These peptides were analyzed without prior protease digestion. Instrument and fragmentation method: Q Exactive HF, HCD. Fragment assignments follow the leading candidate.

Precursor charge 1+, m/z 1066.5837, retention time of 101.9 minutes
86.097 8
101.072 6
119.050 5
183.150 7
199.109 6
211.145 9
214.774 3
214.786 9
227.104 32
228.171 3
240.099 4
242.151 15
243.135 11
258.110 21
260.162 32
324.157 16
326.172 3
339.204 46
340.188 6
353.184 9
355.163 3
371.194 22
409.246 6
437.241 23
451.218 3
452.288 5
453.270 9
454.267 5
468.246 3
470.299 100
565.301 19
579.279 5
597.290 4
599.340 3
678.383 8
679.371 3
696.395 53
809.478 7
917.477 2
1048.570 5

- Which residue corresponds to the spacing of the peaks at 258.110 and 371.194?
  Measured gap 113.084 versus residue mass 113.084: a match to leucine or isoleucine (L/I).

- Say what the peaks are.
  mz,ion
260.16,y2+
470.30,y4+
599.34,y5+
696.40,y6+
809.48,y7+
258.11,b2+
371.19,b3+
468.25,b4+
597.29,b5+
242.15,y2-H2O+
452.29,y4-H2O+
453.27,y4-NH3+
678.38,y6-H2O+
679.37,y6-NH3+
451.22,b4-NH3+
579.28,b5-H2O+
917.48,b8-H2O+
101.07,a1+
1048.57,precursor-H2O+
183.15,int. IP-CO
199.11,int. PE-CO
211.15,int. IP
227.10,int. PE
243.14,int. EI
324.16,int. PEP
339.20,int. PLQ
340.19,int. EIP
437.24,int. IPEP
565.30,int. PEPLQ
86.10,L/I immonium

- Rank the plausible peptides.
  QEIPEPLQL
Confidence: confident, 98%
Close rivals: -

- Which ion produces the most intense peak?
  Peak at m/z 470.299, assigned y4+: the last 4 residues (PLQL), charge 1+.

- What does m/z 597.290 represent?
  m/z 597.290 is identified as b5+, representing the first 5 residues (QEIPE), charge 1+.

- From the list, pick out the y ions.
  y2, y4, y5, y6 and y7.

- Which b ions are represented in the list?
  b2, b3, b4 and b5.